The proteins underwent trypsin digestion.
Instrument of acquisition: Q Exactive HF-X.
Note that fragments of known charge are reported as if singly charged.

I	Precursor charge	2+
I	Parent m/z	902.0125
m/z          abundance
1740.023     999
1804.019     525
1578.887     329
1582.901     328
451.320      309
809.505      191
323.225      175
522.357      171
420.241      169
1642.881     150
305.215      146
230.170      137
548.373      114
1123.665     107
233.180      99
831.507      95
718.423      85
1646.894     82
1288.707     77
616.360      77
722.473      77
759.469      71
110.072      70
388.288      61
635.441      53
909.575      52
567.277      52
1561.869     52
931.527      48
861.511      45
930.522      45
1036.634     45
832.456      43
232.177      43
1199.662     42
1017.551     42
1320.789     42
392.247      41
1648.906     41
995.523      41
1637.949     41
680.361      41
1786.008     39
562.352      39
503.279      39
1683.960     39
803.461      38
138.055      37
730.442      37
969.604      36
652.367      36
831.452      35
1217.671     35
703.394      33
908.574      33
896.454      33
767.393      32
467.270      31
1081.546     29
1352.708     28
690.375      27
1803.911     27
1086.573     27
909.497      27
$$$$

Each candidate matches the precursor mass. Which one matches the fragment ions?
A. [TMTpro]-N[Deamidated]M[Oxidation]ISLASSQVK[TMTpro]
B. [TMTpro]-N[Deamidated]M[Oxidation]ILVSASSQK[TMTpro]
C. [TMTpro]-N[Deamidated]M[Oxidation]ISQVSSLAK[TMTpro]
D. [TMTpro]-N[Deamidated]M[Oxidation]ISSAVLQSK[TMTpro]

Option C: [TMTpro]-N[Deamidated]M[Oxidation]ISQVSSLAK[TMTpro]. b and y ions matched to peaks: 8 for A, 6 for B, 14 for C and 8 for D.

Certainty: confident
Ions assigned: cleaved tag (305.215); a1 (392.247); b1 (420.241); y1 (451.320); b2-64 (503.279); y2 (522.357); b2 (567.277); b3-64 (616.360); y3 (635.441); a3 (652.367); b3 (680.361); b4-64 (703.394); y4 (722.473); b4 (767.393); y5 (809.505); b5-64 (831.452); y6 (908.574); b6-64 (930.522); b6-64 isotope (931.527); b7-64 (1017.551); y7 (1036.634); b7 (1081.546); y8 (1123.665); b9-64 (1217.671); b10-64 (1288.707); b10 (1352.708)